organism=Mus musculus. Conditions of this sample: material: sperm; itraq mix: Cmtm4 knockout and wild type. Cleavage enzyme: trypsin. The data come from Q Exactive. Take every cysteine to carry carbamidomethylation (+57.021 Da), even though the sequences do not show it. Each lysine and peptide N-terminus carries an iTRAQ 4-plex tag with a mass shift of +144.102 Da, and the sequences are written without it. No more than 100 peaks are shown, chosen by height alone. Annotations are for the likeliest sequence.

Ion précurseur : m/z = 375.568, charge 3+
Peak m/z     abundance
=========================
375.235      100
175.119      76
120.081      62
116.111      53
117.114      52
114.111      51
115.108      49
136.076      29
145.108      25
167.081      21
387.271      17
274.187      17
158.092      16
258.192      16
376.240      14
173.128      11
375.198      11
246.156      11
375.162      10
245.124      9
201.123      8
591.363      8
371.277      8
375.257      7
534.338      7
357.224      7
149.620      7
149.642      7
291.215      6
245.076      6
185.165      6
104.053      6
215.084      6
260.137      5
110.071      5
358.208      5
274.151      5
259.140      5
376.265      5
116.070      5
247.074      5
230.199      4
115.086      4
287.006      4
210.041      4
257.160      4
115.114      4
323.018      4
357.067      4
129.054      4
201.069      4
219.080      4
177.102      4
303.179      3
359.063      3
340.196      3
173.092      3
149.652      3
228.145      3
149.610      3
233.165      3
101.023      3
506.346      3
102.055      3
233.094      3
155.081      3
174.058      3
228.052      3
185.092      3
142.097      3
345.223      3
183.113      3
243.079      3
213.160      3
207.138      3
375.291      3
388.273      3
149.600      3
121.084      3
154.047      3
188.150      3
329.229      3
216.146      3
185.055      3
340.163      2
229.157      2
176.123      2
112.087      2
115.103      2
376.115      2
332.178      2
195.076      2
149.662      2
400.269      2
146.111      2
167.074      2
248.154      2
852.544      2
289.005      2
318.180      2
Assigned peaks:
m/z 175.119: y1 +R
m/z 274.187: y2 +V
m/z 387.271: y3 +L
m/z 258.192: b1 +L
m/z 371.277: b2 +L
m/z 534.338: b3 +Y
m/z 591.363: b4 +G
m/z 158.092: y1-NH3
m/z 257.160: y2-NH3
m/z 230.199: a1
m/z 506.346: a3
m/z 185.165: internal LV-CO
m/z 213.160: internal LV
m/z 318.180: internal GFL
m/z 112.087: imm(R-NH3)
m/z 120.081: imm(F)
m/z 136.076: imm(Y)
m/z 145.108: tag ion
m/z 114.111: tag reporter
m/z 115.103: tag reporter
m/z 115.108: tag reporter
m/z 115.114: tag reporter
m/z 116.111: tag reporter
m/z 117.114: tag reporter
m/z 121.084: imm(F) 13C
m/z 146.111: tag ion 13C
m/z 176.123: y1 13C
m/z 388.273: y3 13C
Putative IDs:
1. LLYGFLVR: 0.99
Modifications: only the fixed ones | Molecular formula: C53[13C]3H89N12[15N]O11 | Calculated mass: 1123.6876 Da | Matched intensity: 55% | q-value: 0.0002 | Observed mass: 1123.682 Da | Residues whose order the peaks leave open: none